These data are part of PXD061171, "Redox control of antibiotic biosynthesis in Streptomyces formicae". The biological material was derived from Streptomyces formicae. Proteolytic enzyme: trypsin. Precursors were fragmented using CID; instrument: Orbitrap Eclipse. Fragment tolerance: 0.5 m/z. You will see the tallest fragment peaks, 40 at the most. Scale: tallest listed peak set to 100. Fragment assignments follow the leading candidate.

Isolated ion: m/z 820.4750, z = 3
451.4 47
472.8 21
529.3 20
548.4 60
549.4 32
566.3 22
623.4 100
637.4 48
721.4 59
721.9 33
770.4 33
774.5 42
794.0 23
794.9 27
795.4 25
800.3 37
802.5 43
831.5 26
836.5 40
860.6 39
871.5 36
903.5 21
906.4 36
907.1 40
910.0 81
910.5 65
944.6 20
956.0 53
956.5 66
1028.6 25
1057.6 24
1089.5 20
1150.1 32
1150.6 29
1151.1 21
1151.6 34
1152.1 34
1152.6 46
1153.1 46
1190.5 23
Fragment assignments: y1 at 451.4 | b7++ at 472.8 | b8++ at 529.3 | y3 at 637.4 | y4 or b5 at 774.5 | b6 at 831.5 | y5 at 903.5 | b7 at 944.6 | y16++ at 1028.6 | b8 at 1057.6 | y6 at 1089.5 | y7 at 1190.5
Hits:
- (+304.21)-VLAEGGLLIVTWEHGEK(+304.21), confident
PTMs: a TMTpro tag on the N-terminus and a TMTpro tag on K17
Elemental formula: C101[13C]14H185N23[15N]4O31
Share of listed intensity explained: 22%
Backbone bonds with an ion: 9 of 16
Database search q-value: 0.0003
Source protein: Integral membrane protein related to pyrimidine synthesis (KY5_1268c, A0A291Q462)
Position in protein: 138-154
Species: Streptomyces formicae
Neutral mass: 2458.403 Da
Residues whose order the peaks leave open: L2-G6, I9-V10, E13-H14, G15-E16